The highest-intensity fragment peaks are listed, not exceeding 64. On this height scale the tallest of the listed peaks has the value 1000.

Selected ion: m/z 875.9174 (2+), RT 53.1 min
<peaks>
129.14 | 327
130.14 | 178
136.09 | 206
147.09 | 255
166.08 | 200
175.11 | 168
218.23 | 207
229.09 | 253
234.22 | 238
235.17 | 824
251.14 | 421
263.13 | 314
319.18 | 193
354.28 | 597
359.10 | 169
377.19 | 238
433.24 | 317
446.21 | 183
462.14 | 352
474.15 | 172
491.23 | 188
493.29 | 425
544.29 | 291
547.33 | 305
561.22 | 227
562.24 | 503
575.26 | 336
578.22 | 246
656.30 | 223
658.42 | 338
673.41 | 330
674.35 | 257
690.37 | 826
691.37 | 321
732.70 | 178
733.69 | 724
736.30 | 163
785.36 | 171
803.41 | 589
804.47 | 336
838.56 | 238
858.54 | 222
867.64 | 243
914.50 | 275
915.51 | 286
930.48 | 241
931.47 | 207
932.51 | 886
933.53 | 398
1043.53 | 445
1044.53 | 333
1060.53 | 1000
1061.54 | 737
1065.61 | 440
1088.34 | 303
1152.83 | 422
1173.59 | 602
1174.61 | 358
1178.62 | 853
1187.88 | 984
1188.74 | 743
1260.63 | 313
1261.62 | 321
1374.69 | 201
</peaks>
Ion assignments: 129.14 y1-18; 147.09 y1; 218.23 y2; 235.17 a2; 263.13 b2; 319.18 y3; 359.10 b3-18; 377.19 b3; 433.24 y4; 474.15 b4-17; 491.23 b4; 544.29 y5-18; 561.22 b5-17; 562.24 y5; 578.22 b5; 690.37 y6; 785.36 y7-18; 803.41 y7; 804.47 y7 M+1; 914.50 y8-18; 915.51 y8-17; 930.48 b8-18; 932.51 y8; 933.53 y8 M+1; 1043.53 b9-18 or y9-17; 1060.53 y9; 1173.59 y10; 1174.61 y10 M+1; 1260.63 y11; 1374.69 y12
Best hit: DFNNSLQEIQENTAK, 99%
Modified residues: none | Elemental formula: C73H115N21O29 | Monoisotopic mass: 1749.8170 Da | Mass error: +1.9 ppm | Matched intensity: 48% | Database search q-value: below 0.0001 | Source protein: Uncharacterized protein (Acer2, Q9CWF9) | Location: 57-71 | Precursor neutral mass: 1749.820 Da

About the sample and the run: The sample was prepared from Mus musculus. Nuclear extracts, anti-FLAG M2 magnetic bead IP, on-bead trypsin/LysC digestion, C18 StageTip desalting; nano-LC on 50 cm C18 column, 100 min gradient, Orbitrap Fusion with HCD fragmentation and ion trap MS2; label-free quantification. Sample conditions: strain: TX1072 female embryonic stem cell line or derived clone; material: embryonic stem cell nuclear extract; extract: anti-FLAG immunoprecipitation, on-bead digest. The enzyme used for digestion was trypsin. Instrument used: Orbitrap Fusion. Fragmentation used: HCD. The fragment scans are low resolution (about ±0.5 m/z).